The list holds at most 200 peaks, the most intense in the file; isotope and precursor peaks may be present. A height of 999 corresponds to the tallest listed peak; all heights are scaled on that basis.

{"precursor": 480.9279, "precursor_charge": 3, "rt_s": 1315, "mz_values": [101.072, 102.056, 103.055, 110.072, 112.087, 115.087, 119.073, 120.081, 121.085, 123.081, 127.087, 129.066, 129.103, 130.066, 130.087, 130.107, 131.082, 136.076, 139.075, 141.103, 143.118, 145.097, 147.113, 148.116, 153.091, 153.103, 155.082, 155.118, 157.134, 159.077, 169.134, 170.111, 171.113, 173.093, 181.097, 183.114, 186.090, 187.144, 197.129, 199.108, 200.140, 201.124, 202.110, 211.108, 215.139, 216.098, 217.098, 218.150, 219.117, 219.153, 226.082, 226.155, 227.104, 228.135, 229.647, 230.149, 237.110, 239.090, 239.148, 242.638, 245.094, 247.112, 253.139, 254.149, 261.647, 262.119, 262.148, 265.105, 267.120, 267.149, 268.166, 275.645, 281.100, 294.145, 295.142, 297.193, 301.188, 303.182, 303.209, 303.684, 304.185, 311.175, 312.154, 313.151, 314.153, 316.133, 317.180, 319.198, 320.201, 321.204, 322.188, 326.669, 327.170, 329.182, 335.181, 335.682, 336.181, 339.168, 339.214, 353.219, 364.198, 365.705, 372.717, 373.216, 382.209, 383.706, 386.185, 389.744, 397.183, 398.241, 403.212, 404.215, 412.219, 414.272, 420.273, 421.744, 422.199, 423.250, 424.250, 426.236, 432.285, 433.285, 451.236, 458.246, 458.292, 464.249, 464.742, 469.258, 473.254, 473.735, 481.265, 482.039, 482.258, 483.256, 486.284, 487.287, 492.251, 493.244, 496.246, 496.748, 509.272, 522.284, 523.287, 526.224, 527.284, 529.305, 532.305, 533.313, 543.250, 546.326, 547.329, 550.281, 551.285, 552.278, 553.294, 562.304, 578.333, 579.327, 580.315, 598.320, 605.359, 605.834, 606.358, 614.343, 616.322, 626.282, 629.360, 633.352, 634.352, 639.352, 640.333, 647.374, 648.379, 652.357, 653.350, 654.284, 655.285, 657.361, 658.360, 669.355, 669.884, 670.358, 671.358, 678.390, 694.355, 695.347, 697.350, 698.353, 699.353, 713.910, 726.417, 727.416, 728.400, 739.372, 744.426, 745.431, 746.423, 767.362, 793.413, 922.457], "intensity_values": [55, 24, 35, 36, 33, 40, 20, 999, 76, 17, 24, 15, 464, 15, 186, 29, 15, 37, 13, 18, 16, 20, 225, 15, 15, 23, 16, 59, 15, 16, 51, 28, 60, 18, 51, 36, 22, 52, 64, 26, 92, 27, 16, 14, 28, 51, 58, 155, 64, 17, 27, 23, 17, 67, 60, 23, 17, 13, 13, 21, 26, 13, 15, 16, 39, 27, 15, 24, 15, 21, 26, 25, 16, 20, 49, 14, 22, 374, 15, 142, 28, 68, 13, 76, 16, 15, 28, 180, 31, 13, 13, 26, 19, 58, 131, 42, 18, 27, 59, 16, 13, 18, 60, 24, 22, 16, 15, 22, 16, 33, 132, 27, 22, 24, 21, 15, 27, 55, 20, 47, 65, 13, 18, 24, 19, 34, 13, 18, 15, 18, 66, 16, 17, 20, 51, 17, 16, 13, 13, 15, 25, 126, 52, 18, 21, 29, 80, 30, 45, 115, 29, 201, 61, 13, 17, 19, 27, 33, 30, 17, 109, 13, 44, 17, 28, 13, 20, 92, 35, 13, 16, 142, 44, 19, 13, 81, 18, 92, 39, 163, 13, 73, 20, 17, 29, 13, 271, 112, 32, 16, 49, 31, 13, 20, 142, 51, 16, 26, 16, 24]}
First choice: M[Oxidation]VRFFPTNLTAK
How sure: 99%
PTMs: oxidation on M1 | Mass error: +1.6 ppm | Bonds covered: 10 of 11 | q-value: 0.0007 | Source protein: LemA family protein (NITMOv2_4640, A0A0K2GJ93) | Residues whose order the peaks leave open: M1-V2
Ion assignments: 147.11 [y1] | 218.15 [y2] | 319.20 [y3] | 432.29 [y4] | 546.33 [y5] | 647.37 [y6] | 744.43 [y7] | 372.72 [y7²⁺] | 247.11 [b2] | 403.21 [b3] | 202.11 [b3²⁺] | 550.28 [b4] | 275.65 [b4²⁺] | 697.35 [b5] | 129.10 [y1-H2O] | 130.09 [y1-NH3] | 200.14 [y2-H2O] | 201.12 [y2-NH3] | 301.19 [y3-H2O] | 414.27 [y4-H2O] | 629.36 [y6-H2O] | 726.42 [y7-H2O] | 183.11 [b2-CH4SO] | 339.21 [b3-CH4SO] | 386.19 [b3-NH3] | 486.28 [b4-CH4SO] | 633.35 [b5-CH4SO] | 496.25 [b8-H2O²⁺] | 219.12 [a2] | 522.28 [a4] | 669.36 [a5] | 145.10 [internal TA-CO] | 155.08 [internal TA-H2O] | 171.11 [internal PT-CO] | 173.09 [internal TA] | 181.10 [internal PT-H2O] | 187.14 [internal LT-CO] | 197.13 [internal LT-H2O] | 199.11 [internal PT] | 215.14 [internal LT] | 216.10 [internal TN] | 228.14 [internal NL] | 295.14 [internal PTN-H2O] | 313.15 [internal PTN] | 329.18 [internal TNL] | 426.24 [internal PTNL] | 493.24 [internal FFPT] | 527.28 [internal PTNLT] | 598.32 [internal PTNLTA] | 112.09 [immonium R-NH3] | 120.08 [immonium F] | 121.09 [immonium F iso1] | 130.11 [y1-H2O iso1] | 148.12 [y1 iso1] | 219.15 [y2 iso1] | 314.15 [internal PTN iso1] | 320.20 [y3 iso1] | 321.20 [y3 iso2] | 373.22 [y7²⁺ iso1] | 404.22 [b3 iso1] | 433.29 [y4 iso1] | 487.29 [b4-CH4SO iso1] | 496.75 [b8-H2O²⁺ iso1] | 523.29 [a4 iso1] | 547.33 [y5 iso1] | 551.29 [b4 iso1] | 634.35 [b5-CH4SO iso1] | 648.38 [y6 iso1] | 670.36 [a5 iso1] | 671.36 [a5 iso2] | 698.35 [b5 iso1] | 699.35 [b5 iso2] | 727.42 [y7-H2O iso1] | 745.43 [y7 iso1]

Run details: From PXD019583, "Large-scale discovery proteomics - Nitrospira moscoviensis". Sample source (organism): Nitrospira moscoviensis. Sample conditions: strain: M-1; genome: NZ_CP011801.1; material: cells; medium: NOB mineral salts medium with nitrite; setting: membrane bioreactor, steady state; extract: membrane protein fraction (DDM solubilised). Digest: trypsin. The experiment used Q Exactive as its mass spectrometer.